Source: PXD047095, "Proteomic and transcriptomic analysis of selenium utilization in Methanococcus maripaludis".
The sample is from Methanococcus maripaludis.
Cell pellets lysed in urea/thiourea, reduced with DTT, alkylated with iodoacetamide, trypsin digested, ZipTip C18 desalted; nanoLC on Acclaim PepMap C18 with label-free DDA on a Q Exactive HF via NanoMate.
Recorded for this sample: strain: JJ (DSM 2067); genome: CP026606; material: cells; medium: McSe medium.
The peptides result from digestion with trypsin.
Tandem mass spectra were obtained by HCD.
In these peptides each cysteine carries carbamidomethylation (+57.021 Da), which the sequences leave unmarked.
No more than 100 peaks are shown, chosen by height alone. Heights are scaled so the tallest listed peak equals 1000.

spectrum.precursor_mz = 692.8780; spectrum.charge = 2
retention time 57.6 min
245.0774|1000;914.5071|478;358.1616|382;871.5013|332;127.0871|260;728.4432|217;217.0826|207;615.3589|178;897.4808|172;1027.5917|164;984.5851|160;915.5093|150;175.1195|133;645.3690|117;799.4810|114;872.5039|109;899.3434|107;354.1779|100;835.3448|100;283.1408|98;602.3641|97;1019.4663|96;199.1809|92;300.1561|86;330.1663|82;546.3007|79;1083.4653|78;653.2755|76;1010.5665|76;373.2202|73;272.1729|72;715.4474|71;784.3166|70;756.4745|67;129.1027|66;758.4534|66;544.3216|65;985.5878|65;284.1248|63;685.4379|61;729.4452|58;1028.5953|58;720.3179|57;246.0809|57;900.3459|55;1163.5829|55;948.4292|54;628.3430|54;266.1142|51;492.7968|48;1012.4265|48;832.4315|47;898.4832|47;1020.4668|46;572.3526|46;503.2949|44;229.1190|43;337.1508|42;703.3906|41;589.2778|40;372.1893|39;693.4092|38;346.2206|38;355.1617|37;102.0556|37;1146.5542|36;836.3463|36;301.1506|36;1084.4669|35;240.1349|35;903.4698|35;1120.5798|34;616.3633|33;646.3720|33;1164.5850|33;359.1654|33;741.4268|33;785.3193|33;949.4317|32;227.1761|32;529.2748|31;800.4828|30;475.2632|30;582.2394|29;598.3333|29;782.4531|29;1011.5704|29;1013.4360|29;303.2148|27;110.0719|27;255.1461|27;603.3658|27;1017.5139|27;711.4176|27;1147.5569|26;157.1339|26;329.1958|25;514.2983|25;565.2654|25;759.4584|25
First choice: DEIIDALAK(carb)TPR
Certainty: 90%
Mods: carbamylation on K9
Chemical formula: C59H101N17O21
Monoisotopic mass: 1383.7358 Da
Precursor error: +4.1 ppm
Share of listed intensity explained: 52%
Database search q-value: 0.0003
Species: Methanococcus maripaludis
Observed mass: 1383.741 Da
Stretches of unproven order: D1-E2
Assignments: 175.12: y1, 272.17: y2, 373.22: y3, 544.32: y4, 615.36: y5, 728.44: y6, 799.48: y7, 914.51: y8, 1027.59: y9, 514.30: y9 2+, 245.08: b2, 358.16: b3, 255.15: y2-NH3, 598.33: y5-NH3, 711.42: y6-NH3, 782.45: y7-NH3, 897.48: y8-NH3, 1010.57: y9-NH3, 217.08: a2, 330.17: a3, 199.18: internal-II-CO, 227.18: internal-II, 229.12: internal-ID, 300.16: internal-IDA, 102.06: E immonium, 246.08: b2 13C, 359.17: b3 13C, 616.36: y5 13C, 729.45: y6 13C, 800.48: y7 13C, 898.48: y8-NH3 13C, 915.51: y8 13C, 1011.57: y9-NH3 13C, 1028.60: y9 13C